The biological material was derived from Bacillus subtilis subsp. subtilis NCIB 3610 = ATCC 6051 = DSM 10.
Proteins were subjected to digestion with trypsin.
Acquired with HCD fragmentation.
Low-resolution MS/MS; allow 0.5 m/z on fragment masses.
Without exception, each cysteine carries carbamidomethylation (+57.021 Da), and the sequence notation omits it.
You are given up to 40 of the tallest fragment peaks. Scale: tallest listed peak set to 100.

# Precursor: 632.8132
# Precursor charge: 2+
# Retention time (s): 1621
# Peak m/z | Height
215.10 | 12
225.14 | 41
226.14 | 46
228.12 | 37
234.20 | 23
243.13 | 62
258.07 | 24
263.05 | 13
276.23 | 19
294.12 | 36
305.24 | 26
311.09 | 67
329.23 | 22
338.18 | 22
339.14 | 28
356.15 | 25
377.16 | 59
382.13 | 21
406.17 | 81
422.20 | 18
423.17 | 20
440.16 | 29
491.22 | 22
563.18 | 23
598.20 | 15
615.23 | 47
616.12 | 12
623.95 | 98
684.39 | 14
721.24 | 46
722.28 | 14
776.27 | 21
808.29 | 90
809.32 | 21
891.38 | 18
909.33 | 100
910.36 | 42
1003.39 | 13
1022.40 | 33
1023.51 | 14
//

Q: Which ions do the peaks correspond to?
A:
- 276.23: y2
- 377.16: y3
- 563.18: y4
- 721.24: y6
- 808.29: y7
- 909.33: y8
- 1022.40: y9
- 243.13: b2
- 356.15: b3
- 258.07: y2-H2O
- 891.38: y8-H2O
- 338.18: b3-H2O
- 339.14: b3-NH3
- 440.16: b4-NH3
- 215.10: a2
- 623.95: prec-H2O++
- 722.28: y6 isotope
- 809.32: y7 isotope
- 910.36: y8 isotope
- 1023.51: y9 isotope

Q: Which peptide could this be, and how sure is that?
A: QNITSGTWTEK
Confidence: very strong